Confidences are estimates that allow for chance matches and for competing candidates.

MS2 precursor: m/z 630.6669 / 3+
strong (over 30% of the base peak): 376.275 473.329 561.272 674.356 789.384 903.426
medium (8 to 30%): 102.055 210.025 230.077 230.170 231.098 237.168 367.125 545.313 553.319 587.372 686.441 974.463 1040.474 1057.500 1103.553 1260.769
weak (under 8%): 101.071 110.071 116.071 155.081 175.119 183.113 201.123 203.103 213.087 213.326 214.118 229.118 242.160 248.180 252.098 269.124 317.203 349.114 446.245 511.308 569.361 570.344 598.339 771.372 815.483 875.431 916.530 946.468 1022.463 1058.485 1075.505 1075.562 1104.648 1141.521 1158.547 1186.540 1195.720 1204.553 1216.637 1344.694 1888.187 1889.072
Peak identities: 376.275: y(1)+, 473.329: y(2)+, 237.168: y(2)++, 587.372: y(3)+, 686.441: y(4)+, 815.483: y(5)+, 916.530: y(6)+, 1216.637: y(9)+, 317.203: b(1)+, 446.245: b(2)+, 561.272: b(3)+, 674.356: b(4)+, 789.384: b(5)+, 903.426: b(6)+, 974.463: b(7)+, 1075.505: b(8)+, 1204.553: b(9)+, 569.361: y(3)-H2O+, 570.344: y(3)-NH3+, 771.372: b(5)-H2O+, 1057.500: b(8)-H2O+, 1058.485: b(8)-NH3+, 1186.540: b(9)-H2O+, 875.431: a(6)+, 946.468: a(7)+, 201.123: internal DL-CO, 203.103: internal TE-CO, 213.087: internal TE-H2O, 214.118: internal VN, 229.118: internal DL, 230.077: internal DN, 231.098: internal TE, 102.055: immonium E, 230.170: cleaved tag
Proposed peptides:
1. [+229.1629]-SEDLDNATEVNPK[+229.1629] | very high
Intensity explained: 75%
Backbone bonds with an ion: 12 of 12
Species: Homo sapiens
Observed mass: 1888.979 Da
Order not shown by the fragments: none

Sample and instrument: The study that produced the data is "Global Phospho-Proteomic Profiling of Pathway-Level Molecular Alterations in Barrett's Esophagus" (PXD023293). The sample material stems from Homo sapiens. Experimental condition: material: esophageal biopsy; multiplexed: Barrett's esophagus, paired adjacent normal and non-Barrett's control biopsies. Protein cleavage by trypsin. Recorded on Q Exactive HF-X. Note that fragments of known charge are reported as if singly charged.